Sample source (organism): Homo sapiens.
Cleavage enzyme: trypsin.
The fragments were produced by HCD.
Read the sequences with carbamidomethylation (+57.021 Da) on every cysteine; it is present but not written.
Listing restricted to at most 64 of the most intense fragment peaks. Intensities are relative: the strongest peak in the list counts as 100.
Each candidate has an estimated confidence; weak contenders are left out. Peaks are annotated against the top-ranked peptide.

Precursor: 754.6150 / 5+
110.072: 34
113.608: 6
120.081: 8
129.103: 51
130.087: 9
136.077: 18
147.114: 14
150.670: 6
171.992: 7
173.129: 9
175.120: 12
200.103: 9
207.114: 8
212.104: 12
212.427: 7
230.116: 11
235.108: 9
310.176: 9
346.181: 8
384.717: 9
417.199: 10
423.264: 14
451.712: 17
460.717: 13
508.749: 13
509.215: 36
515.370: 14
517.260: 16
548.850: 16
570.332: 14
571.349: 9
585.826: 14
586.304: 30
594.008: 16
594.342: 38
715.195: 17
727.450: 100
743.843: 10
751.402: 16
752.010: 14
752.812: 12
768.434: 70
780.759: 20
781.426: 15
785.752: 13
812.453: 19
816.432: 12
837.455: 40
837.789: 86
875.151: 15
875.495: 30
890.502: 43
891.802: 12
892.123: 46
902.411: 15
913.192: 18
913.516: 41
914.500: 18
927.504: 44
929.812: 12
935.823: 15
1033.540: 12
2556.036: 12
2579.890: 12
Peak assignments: y1 +R 175.120 | y4 +VIK 515.370 | y6 +PD 727.450 | y9++ +LQK 548.850 | y15++ 890.502 | y15+++ 594.008 | y20+++ 780.759 | y22+++ +GI 837.455 | y23+++ +L 875.151 | b2 +AQ 200.103 | b5 +GHD 509.215 | b8++ +PNL 417.199 | b9++ +S 460.717 | b10++ +L 517.260 | b25+++ 891.802 | b9-H2O 902.411 | b9-H2O++ 451.712 | b10-NH3++ 508.749 | H immonium 110.072 | y22+++ isotope 837.789
Candidate: AQGHDPNLSLLLGIHSAQHPETQLDLQKPDVIKR
ID confidence: strong
Competing matches: none close
PTMs: none; Molecular formula: C165H270N50O51; Precursor mass error: +8.4 ppm; Backbone bonds with an ion: 13 of 33; Species: Homo sapiens; Observed mass: 3768.039 Da